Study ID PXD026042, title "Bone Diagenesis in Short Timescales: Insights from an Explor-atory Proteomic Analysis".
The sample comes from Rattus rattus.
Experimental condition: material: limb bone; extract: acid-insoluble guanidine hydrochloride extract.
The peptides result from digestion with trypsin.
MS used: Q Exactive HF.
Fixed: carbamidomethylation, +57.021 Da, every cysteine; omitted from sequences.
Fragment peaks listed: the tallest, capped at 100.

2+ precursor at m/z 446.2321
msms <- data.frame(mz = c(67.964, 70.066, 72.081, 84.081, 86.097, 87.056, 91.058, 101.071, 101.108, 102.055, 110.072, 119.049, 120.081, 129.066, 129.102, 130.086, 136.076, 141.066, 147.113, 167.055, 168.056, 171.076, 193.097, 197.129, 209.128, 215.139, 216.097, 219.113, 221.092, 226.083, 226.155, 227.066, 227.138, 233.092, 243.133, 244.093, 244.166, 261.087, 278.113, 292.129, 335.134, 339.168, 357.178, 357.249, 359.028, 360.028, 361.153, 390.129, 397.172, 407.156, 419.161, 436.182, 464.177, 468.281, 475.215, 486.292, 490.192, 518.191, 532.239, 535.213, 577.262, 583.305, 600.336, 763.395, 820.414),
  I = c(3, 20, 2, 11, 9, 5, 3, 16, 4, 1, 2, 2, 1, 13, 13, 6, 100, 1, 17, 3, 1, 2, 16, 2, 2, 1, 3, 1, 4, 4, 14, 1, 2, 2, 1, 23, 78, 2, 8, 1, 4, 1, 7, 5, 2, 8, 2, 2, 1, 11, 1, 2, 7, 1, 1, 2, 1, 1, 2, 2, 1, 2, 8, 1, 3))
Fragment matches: 147.113 y1, 244.166 y2, 357.249 y3, 486.292 y4, 600.336 y5, 763.395 y6, 820.414 y7, 129.066 b2, 292.129 b3, 535.213 b5, 129.102 y1-H2O, 130.086 y1-NH3, 226.155 y2-H2O, 227.138 y2-NH3, 468.281 y4-H2O, 583.305 y5-NH3, 518.191 b5-NH3, 101.071 a2, 193.097 GY-CO internal, 215.139 EI-CO internal, 216.097 NE-CO internal, 221.092 GY internal, 226.083 NE-H2O internal, 243.133 EI internal, 244.093 NE internal, 278.113 YN internal, 335.134 GYN internal, 339.168 NEI-H2O internal, 357.178 NEI internal, 407.156 YNE internal, 464.177 GYNE internal, 70.066 imm(P), 84.081 imm(K-NH3), 86.097 imm(L/I), 87.056 imm(N), 101.108 imm(K), 102.055 imm(E), 136.076 imm(Y)
Proposed sequence: AGYNEIPK 99%
PTMs: none; Calculated monoisotopic mass: 890.4498 Da; Share of listed intensity explained: 89%; Bond coverage: 7 of 7; Observed mass: 890.450 Da